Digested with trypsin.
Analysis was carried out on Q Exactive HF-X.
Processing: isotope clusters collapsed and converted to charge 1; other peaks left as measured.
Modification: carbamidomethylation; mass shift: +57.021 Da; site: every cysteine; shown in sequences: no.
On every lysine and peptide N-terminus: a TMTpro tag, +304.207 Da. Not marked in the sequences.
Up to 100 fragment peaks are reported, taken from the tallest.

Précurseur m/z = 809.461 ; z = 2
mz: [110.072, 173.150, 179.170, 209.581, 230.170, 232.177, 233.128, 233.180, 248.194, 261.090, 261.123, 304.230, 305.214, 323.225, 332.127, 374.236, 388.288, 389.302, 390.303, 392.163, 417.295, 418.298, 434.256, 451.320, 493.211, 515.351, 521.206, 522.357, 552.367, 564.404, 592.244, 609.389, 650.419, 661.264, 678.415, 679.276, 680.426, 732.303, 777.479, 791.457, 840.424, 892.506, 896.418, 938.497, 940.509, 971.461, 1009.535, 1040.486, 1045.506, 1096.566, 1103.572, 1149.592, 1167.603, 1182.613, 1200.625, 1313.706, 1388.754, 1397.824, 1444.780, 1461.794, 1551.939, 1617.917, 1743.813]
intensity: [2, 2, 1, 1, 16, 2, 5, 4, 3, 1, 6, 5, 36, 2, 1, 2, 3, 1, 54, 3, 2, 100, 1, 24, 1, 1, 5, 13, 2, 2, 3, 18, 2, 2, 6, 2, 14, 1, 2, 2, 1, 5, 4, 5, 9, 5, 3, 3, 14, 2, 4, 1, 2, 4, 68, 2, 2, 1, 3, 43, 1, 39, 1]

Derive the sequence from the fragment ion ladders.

A precursor at m/z 809.461 with charge 2+ means a neutral mass of 1616.907 Da.

The y series goes from the C-terminus, and its starting value is water plus a proton (19.018):
y1 451.320: +432.302 = K(+304.21)
y2 522.357: +71.037 = A
y3 609.389: +87.032 = S
y4 680.426: +71.037 = A
y6 940.509: +260.083 = a gap that could be E + M
y7 1103.572: +163.063 = Y
y8 1200.625: +97.053 = P
MH+ - last y ion: 417.29 = L/I with the terminal +304.21

The b ladder begins at 1.007 (a proton) and is read from the N-terminus:
b1 418.298: +417.291 = L/I with the terminal +304.21
b2 515.351: +97.053 = P
b3 678.415: +163.064 = Y
b5 938.497: +260.082 = a gap that could be E + M
b6 1009.535: +71.038 = A
b7 1096.566: +87.031 = S
b8 1167.603: +71.037 = A
Delta (MH+ - H2O - last b): 432.30 = K(+304.21)

The steps fix LPY(260.082 Da)ASAK, where a mass stands for residues that they leave open. Leu and Ile weigh the same, so both are written L.

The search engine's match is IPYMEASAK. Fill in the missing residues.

ME accounts for the 260.082 gap (calc. 260.083).
Total: 1616.909 Da calculated, 1616.907 Da from the precursor.

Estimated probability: 0.99
Peaks accounted for: internal PY-CO (233.128), internal ME (261.090), internal PY (261.123), intact tag (305.214), internal MEA (332.127), a1 (390.303), internal PYM (392.163), b1 (418.298), y1 (451.320), b2 (515.351), internal PYME (521.206), y2 (522.357), internal PYMEA (592.244), y3 (609.389), a3 (650.419), b3 (678.415), internal PYMEAS (679.276), y4 (680.426), b5 (938.497), y6 (940.509), b6 (1009.535), b7 (1096.566), y7 (1103.572), b8-H2O (1149.592), b8 (1167.603), y8-H2O (1182.613), y8 (1200.625), prec (1617.917)